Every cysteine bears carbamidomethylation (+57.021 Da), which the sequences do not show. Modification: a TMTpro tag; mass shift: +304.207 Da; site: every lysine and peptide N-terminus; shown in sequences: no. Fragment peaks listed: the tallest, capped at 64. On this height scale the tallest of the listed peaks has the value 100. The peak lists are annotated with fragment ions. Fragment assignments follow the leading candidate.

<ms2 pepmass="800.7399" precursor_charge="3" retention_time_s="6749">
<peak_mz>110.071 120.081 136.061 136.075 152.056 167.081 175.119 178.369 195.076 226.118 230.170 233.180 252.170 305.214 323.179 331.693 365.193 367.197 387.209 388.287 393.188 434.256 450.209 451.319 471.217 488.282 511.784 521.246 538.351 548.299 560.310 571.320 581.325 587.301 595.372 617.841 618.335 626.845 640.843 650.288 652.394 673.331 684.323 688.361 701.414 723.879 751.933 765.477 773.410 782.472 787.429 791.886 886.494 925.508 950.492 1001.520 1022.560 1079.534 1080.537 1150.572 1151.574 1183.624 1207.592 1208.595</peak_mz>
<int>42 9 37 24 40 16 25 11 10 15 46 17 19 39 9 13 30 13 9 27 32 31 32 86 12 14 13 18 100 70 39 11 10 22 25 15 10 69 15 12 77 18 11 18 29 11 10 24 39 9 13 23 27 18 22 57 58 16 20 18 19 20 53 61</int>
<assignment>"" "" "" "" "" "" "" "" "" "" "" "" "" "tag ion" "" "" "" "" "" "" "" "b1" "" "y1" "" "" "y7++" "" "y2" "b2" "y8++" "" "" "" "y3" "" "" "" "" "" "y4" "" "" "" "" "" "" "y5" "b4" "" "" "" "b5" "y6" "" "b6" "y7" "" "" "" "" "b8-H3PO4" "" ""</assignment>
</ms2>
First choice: ENPQLDIS(ph)PPCLGGSK
Probability correct: 99%
Modifications: phosphorylation on S8
Calculated monoisotopic mass: 2399.2053 Da
Error: -3.1 ppm
Share of listed intensity explained: 41%
Backbone bonds with an ion: 13 of 15
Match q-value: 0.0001
Protein match: BolA-like protein 1 (Bola1, Q9D8S9)
Measured neutral mass: 2399.198 Da

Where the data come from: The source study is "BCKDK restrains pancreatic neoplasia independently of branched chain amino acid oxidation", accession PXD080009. The sample was sourced from Mus musculus. The sample: material: pancreas tissue; extract: phosphopeptide enrichment (Fe-NTA). Digestion was done with trypsin. Recorded with HCD fragmentation (instrument: Orbitrap Fusion Lumos).